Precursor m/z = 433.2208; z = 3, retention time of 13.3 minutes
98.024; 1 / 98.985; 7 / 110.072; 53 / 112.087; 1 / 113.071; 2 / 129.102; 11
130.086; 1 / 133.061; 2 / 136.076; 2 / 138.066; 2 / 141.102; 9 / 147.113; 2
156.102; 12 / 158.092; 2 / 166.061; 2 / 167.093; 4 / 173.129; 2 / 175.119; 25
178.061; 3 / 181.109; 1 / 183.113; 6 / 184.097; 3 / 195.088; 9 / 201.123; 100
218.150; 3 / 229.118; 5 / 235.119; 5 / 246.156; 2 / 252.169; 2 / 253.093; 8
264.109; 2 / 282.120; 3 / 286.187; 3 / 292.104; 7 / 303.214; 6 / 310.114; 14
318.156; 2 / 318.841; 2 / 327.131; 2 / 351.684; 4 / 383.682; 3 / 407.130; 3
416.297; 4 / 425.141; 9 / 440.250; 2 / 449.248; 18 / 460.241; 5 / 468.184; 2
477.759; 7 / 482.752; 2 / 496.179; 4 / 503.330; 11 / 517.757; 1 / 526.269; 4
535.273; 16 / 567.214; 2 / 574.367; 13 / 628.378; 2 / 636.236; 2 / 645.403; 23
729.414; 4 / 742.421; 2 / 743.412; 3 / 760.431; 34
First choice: DIDGHDAASIKR, probability 0.99
Modifications: none
Chemical formula: C53H88N18O20
Calculated monoisotopic mass: 1296.6422 Da
Precursor error: -1.3 ppm
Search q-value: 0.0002
Order not shown by the fragments: D1-I2
What each peak is:
201.123	a2
110.072	imm H
760.431	y7
175.119	y1
645.403	y6
449.248	y8^2+
535.273	y10^2+
310.114	int DGH
574.367	y5
503.330	y4
425.141	int DGHD
195.088	int GH
253.093	int HD
477.759	y9^2+
303.214	y2
229.118	b2
526.269	y10-18^2+
416.297	y3
167.093	int GH-28
286.187	y2-17
252.169	y4^2+
742.421	y7-18
327.131	b6^2+
628.378	y6-17
158.092	y1-17
318.841	y9^3+
112.087	imm R-17

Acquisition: Digest: trypsin. Note that fragmentation was by HCD.